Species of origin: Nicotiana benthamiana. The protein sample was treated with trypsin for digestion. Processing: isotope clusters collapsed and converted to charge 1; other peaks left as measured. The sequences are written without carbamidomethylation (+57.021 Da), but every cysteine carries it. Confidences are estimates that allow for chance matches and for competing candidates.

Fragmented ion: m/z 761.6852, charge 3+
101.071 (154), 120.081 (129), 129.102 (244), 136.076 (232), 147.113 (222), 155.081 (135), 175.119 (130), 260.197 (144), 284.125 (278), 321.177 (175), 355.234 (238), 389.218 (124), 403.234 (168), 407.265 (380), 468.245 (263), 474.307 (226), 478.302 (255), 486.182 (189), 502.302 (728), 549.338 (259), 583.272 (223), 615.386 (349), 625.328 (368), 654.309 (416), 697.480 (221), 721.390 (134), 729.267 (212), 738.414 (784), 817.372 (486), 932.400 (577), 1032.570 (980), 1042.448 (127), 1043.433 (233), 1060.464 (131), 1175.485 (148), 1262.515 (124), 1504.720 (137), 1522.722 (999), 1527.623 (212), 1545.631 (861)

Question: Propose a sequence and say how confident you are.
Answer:
* APISQQLPGESDQDYADFSSK 99%

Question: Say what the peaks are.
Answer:
- 101.071: immonium Q
- 120.081: immonium F
- 129.102: y1-H2O
- 136.076: immonium Y
- 147.113: y1
- 155.081: int PG
- 284.125: int PGE
- 321.177: y3
- 468.245: y4
- 486.182: int PGESD
- 583.272: y5
- 625.328: b6
- 654.309: y6
- 721.390: b7-NH3
- 738.414: b7
- 817.372: y7
- 932.400: y8
- 1042.448: y9-H2O
- 1043.433: y9-NH3
- 1060.464: y9
- 1175.485: y10
- 1262.515: y11
- 1527.623: y14-H2O
- 1545.631: y14

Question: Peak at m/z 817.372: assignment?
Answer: m/z 817.372 = y7; the last 7 residues (YADFSSK), charge 1+.

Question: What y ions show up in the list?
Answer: y1, y3, y4, y5, y6, y7, y8, y9, y10, y11 and y14.